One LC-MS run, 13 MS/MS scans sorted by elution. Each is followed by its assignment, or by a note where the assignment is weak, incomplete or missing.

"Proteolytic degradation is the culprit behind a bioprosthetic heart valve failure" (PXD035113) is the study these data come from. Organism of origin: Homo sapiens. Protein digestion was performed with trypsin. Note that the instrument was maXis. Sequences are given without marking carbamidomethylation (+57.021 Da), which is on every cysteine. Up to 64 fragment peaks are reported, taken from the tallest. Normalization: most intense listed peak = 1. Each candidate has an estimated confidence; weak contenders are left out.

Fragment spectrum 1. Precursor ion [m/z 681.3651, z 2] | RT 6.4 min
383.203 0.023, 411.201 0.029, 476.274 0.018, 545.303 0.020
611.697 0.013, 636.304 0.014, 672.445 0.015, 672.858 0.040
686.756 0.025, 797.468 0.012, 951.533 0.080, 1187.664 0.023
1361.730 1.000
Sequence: SSVHPGAKPASPAR (0.90)
Ions assigned:
383.20,a4
411.20,b4
476.27,y10++
636.30,b7
672.86,precursor-NH3++
797.47,y8
951.53,y10
1187.66,y12
1361.73,precursor

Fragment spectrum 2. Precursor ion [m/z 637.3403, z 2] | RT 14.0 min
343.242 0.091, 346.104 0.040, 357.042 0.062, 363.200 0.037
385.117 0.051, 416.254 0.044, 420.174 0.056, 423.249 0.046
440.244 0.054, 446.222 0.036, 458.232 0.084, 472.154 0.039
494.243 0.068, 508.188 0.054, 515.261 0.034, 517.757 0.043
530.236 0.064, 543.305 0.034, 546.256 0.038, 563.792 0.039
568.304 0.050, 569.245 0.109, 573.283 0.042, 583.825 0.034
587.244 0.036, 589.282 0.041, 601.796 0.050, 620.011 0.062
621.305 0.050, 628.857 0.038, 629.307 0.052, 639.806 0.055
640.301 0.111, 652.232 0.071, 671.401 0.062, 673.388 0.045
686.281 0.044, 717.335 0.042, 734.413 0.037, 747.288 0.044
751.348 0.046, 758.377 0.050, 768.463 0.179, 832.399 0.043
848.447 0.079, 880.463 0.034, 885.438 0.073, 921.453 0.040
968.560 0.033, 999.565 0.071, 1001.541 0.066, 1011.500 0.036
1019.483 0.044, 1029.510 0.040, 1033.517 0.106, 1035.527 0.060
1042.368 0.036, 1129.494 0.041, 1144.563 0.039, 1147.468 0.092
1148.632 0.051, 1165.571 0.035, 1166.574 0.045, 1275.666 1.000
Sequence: unassigned

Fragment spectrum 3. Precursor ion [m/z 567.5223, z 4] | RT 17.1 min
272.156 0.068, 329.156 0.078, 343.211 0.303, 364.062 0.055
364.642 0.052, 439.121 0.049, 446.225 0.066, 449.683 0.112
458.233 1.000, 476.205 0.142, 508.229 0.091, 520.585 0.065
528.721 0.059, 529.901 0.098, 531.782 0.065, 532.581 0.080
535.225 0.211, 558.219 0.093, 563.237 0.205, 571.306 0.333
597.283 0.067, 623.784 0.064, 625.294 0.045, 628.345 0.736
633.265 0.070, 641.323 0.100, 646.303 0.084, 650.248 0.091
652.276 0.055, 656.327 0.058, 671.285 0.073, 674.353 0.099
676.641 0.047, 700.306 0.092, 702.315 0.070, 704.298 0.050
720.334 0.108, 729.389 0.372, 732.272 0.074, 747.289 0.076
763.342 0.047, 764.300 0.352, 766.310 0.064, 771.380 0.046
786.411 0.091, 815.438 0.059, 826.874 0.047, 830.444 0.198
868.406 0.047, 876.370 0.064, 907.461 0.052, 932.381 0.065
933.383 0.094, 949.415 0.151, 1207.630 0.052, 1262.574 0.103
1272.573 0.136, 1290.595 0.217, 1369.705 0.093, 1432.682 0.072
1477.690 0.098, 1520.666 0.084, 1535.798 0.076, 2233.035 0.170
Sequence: RGDM[Oxidation]SSNPAKETFTTGLDAPR (0.99)
Ions assigned:
329.16,b3
343.21,y3
458.23,y4
628.35,y6
650.25,b6
674.35,internal-PAKETF
700.31,b7-CH4SO
729.39,y7
764.30,b7
830.44,y8
932.38,b9
1262.57,a12
1272.57,b12-H2O
1290.60,b12
1520.67,b14-H2O

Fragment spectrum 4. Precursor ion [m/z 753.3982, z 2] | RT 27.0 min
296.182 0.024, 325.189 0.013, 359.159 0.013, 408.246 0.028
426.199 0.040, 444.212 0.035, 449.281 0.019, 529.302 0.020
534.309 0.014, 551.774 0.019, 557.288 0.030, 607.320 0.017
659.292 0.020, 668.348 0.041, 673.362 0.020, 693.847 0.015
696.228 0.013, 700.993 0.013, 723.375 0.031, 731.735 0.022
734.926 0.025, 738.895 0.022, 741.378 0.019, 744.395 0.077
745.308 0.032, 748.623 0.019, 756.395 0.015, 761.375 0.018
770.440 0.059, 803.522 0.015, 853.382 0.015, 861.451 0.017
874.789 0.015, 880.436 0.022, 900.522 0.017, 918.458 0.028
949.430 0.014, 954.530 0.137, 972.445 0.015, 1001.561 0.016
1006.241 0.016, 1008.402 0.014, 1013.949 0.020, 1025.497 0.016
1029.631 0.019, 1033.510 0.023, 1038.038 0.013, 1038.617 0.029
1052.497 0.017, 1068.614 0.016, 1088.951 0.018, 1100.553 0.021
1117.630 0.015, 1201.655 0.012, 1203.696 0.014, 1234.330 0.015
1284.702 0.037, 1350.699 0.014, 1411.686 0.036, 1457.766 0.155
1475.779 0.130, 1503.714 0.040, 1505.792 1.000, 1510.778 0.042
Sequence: none found

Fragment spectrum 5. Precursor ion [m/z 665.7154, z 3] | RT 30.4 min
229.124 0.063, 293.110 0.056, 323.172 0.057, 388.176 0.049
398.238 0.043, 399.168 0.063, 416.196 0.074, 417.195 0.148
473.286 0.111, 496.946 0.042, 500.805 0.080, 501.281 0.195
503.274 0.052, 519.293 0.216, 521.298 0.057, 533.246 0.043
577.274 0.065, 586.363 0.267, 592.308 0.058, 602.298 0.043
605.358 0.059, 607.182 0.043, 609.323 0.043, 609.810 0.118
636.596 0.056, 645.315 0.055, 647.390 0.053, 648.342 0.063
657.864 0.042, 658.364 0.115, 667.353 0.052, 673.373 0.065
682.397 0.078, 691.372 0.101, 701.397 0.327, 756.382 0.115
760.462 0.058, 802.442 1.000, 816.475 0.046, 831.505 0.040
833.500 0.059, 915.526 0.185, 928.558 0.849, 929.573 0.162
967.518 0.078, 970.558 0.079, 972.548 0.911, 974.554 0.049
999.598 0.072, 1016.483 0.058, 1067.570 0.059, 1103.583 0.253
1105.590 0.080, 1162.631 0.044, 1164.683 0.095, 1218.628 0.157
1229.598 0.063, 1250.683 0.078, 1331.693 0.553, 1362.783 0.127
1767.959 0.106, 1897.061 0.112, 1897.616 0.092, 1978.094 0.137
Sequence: VKEYILSYAPALKPFGAK (0.90)
Ions assigned:
519.29,y5
609.32,b11-H2O++
647.39,y6
673.37,y13-NH3++
760.46,y7
831.51,y8
928.56,y9
999.60,y10
1067.57,b9
1218.63,b11-NH3
1362.78,y13
1767.96,y16
Probably mixed in: LNMGITDLQGLR, 2+, precursor 665.86. Ions: b4 416.20, y5 586.36, y7 802.44, y8 915.53, y9 972.55, y10 1103.58

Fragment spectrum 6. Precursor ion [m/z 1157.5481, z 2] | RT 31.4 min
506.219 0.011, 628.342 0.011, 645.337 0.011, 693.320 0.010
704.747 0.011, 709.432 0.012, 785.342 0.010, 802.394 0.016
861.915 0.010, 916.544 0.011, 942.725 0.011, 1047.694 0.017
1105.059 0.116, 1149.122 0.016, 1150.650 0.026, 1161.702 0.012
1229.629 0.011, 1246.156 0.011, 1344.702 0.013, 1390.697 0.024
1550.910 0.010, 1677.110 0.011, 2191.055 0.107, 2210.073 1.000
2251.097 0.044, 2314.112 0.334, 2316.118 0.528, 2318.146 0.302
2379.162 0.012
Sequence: no reliable match

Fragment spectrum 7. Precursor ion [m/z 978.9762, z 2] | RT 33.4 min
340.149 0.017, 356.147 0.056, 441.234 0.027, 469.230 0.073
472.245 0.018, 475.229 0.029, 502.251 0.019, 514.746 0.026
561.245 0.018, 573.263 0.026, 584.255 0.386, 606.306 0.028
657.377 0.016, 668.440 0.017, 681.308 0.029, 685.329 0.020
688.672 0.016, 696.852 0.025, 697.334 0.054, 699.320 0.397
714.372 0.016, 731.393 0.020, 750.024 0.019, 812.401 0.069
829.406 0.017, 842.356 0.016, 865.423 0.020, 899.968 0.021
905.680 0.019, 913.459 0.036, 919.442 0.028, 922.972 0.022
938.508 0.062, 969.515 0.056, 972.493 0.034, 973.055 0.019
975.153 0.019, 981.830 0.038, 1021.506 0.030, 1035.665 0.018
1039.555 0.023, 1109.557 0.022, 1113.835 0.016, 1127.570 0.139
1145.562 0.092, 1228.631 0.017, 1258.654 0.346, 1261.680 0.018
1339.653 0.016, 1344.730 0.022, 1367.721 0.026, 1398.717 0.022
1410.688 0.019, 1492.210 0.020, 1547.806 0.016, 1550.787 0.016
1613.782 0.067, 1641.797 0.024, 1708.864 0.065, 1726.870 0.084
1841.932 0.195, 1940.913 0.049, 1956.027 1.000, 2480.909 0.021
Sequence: RGNEDIM[Oxidation]ITVIPEEIDP (0.70)
Ions assigned:
356.15,internal-PEE
469.23,internal-IPEE
514.75,b9-H2O++
584.26,y5-H2O
681.31,y6-H2O
685.33,b6
699.32,y6
812.40,y7
1145.56,b10
1258.65,b11
1367.72,y12-H2O
1613.78,b14
1708.86,b15-H2O
1726.87,b15

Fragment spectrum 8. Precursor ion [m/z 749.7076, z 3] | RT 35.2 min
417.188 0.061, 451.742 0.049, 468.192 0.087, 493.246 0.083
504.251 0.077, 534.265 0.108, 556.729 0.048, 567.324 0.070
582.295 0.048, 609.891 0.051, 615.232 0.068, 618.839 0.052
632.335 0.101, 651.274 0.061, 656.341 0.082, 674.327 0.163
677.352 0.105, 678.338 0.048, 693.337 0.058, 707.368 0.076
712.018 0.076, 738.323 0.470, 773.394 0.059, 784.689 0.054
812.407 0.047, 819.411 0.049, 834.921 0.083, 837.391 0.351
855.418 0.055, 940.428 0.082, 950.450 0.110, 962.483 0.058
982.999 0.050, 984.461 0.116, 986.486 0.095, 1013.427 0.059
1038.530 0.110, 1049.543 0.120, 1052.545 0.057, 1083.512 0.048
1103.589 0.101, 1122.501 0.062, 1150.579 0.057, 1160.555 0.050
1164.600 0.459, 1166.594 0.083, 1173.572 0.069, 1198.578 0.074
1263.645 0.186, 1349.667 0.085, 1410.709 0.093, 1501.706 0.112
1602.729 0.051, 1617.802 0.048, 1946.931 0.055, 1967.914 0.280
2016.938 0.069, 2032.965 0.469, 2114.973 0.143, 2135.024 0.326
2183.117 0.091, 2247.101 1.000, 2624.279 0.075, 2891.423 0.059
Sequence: LTSDYLKEVDVFVSM[Oxidation]GYHK (0.90)
Ions assigned:
504.25,y4
632.34,b11++
674.33,y6-CH4SO
693.34,b6
738.32,y6
773.39,y7-CH4SO
837.39,y7
984.46,y8
1049.54,b9
1083.51,y9
1164.60,b10
1198.58,y10
1263.65,b11
1410.71,b12
1946.93,b17-NH3
2032.97,y17
2247.10,precursor

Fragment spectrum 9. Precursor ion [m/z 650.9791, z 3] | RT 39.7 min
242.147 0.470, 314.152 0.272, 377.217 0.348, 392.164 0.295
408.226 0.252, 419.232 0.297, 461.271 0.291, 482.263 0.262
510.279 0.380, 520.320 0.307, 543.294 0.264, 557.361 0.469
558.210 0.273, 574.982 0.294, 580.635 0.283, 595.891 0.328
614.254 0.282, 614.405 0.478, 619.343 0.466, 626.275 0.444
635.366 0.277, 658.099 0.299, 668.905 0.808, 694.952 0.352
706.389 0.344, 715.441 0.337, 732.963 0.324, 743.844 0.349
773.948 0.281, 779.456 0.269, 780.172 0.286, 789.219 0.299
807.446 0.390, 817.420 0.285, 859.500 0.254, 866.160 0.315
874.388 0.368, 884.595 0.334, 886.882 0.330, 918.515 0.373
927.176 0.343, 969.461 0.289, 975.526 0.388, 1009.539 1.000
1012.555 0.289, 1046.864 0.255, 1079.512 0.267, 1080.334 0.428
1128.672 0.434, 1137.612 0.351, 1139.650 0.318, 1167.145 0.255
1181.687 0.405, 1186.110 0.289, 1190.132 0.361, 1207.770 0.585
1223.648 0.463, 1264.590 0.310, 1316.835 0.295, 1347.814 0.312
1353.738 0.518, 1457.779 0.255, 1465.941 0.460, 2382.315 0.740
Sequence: no confident match

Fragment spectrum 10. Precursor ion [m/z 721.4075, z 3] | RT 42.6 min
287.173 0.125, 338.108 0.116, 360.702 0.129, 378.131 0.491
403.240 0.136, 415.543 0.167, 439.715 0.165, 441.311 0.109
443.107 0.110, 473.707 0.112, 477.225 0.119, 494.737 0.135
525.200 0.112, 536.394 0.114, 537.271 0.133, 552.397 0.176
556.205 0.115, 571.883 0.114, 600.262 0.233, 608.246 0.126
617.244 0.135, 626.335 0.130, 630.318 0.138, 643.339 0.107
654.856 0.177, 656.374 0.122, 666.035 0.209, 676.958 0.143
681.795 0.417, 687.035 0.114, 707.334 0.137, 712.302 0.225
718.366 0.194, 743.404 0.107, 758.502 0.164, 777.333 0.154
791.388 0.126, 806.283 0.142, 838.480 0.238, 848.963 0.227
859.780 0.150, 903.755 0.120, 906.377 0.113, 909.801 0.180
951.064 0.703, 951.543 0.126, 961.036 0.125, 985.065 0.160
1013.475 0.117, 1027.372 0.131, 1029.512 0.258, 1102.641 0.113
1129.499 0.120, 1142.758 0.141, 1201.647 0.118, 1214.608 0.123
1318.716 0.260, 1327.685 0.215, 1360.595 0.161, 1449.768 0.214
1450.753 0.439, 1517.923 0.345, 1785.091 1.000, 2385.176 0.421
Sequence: FDDPGLMLMGFKPLVLLKK (0.60)
Ions assigned:
378.13,b3
571.88,y10++
1142.76,y10
1517.92,y13
1785.09,y16

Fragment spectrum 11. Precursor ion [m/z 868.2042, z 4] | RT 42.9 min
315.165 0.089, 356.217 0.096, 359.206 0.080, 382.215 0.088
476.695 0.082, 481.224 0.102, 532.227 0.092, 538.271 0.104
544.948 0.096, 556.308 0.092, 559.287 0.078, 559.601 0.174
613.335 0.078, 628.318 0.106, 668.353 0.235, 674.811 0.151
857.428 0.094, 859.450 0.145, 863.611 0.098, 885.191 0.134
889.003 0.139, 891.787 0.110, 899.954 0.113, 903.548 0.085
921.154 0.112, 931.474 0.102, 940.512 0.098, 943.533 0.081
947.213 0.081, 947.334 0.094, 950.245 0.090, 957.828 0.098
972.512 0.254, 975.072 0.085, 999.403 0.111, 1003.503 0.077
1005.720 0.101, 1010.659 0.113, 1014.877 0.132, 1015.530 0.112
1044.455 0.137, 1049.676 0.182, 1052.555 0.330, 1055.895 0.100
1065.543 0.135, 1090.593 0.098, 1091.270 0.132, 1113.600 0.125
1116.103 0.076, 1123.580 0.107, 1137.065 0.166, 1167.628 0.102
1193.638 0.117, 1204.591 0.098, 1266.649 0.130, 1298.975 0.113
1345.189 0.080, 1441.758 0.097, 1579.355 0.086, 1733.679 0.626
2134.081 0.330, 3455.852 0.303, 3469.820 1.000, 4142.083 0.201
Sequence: NSILQGSVHTGFSLLVQGHVEELWGLATHPSR (0.90)
Ions assigned:
315.17,b3
359.21,y3
382.22,y7-H2O++
556.31,b5
613.34,b6
668.35,y6
899.95,y16-H2O++
1052.56,y29+++
1266.65,y11
1345.19,b25++
1441.76,b14
3469.82,precursor

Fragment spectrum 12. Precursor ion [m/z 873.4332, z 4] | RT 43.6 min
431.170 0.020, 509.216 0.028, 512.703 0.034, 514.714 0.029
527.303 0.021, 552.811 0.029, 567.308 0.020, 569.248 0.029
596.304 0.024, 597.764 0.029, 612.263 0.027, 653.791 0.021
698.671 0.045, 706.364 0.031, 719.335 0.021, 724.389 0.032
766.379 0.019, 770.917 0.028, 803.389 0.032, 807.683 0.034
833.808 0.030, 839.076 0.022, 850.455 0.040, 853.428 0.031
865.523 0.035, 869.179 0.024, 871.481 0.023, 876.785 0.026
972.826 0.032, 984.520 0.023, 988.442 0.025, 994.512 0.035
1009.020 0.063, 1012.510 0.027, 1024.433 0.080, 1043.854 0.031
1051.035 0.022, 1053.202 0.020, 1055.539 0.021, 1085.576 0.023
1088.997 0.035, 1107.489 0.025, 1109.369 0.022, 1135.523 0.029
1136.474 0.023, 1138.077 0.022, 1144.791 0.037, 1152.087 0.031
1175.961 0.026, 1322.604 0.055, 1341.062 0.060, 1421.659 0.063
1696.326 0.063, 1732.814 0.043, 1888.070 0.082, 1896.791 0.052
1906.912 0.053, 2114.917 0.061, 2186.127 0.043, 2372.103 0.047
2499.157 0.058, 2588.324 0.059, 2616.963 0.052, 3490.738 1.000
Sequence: no peptide assigned

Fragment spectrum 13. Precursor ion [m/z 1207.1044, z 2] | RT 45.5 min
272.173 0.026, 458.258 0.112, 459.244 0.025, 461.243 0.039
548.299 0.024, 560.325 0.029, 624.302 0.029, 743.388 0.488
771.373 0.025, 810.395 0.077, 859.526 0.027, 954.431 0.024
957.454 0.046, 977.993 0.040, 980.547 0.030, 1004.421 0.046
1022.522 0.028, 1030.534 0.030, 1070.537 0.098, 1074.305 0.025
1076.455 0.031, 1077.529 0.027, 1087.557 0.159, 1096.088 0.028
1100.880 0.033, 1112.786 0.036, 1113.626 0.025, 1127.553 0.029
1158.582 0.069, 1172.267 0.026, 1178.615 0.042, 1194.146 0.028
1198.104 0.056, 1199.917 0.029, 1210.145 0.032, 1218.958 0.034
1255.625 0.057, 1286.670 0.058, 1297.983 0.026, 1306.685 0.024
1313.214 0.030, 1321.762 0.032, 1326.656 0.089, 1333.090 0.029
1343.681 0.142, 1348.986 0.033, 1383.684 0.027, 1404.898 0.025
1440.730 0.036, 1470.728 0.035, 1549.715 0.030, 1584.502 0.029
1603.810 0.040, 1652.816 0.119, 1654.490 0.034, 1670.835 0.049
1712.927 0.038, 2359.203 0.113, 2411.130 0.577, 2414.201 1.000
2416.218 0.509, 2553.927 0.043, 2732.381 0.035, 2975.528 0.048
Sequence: IFEAYWFLGQAGSSIPSTWPR (0.99)
Ions assigned:
272.17,y2
458.26,y3
461.24,b4
624.30,b5
743.39,y6
810.40,b6
957.45,b7
1030.53,y9
1070.54,b8
1087.56,y10
1127.55,b9
1158.58,y11
1198.10,precursor-H2O++
1255.63,b10
1286.67,y12
1326.66,b11
1343.68,y13
1383.68,b12
1470.73,b13
1603.81,y15
1652.82,b15-H2O
1670.84,b15